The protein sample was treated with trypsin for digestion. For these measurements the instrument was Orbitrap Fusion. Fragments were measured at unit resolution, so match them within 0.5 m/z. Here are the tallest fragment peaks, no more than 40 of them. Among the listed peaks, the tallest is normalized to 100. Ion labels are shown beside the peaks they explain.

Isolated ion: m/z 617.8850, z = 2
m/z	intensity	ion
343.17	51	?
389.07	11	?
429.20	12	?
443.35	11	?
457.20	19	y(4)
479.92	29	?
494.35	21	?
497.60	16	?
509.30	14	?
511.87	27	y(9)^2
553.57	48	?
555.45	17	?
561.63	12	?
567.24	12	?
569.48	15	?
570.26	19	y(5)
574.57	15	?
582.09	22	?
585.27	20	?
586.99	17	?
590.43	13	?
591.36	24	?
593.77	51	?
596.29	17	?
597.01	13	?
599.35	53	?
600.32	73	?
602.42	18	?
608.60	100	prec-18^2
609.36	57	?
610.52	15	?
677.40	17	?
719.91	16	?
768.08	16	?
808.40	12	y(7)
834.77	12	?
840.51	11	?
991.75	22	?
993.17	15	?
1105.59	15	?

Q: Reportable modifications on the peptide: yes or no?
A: No modifications to list.

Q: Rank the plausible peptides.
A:
1) VILTTHLGRPK	98%